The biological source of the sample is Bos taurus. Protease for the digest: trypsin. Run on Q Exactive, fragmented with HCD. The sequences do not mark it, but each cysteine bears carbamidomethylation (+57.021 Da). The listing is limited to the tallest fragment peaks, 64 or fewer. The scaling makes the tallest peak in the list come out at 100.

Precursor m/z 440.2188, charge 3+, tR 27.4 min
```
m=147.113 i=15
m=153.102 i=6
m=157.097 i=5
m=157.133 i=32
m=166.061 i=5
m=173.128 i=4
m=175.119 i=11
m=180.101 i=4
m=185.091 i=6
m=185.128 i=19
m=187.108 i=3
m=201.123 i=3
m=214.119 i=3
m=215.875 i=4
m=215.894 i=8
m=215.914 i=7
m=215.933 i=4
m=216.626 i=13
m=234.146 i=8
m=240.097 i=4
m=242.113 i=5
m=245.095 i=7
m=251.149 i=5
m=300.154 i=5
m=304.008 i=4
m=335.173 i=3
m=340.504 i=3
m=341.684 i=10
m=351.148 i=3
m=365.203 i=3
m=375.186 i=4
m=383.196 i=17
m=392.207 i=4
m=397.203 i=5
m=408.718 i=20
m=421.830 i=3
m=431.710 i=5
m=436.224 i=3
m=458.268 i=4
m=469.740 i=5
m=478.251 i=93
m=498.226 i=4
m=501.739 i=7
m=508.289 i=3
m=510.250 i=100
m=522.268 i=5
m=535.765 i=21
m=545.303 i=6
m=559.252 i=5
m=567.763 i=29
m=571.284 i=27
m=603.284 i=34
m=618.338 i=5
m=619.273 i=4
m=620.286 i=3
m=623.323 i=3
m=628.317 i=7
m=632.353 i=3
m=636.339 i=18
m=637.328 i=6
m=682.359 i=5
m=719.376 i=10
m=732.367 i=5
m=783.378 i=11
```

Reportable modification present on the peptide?
Yep: oxidation on M8.

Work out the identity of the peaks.
a2+: 157.133
y1+: 175.119
b2+: 185.128
b3+: 300.154
y8+++: 340.504
b6++: 341.684
b4+: 397.203
y4-CH4SO+: 458.268
y8-CH4SO++: 478.251
y8-NH3++: 501.739
y8++: 510.250
y4+: 522.268
y9-CH4SO++: 535.765
y9-NH3++: 559.252
y9++: 567.763
y10-CH4SO++: 571.284
y10++: 603.284
b6+: 682.359

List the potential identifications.
1. LADPERDM[+15.9949]SLR, 0.99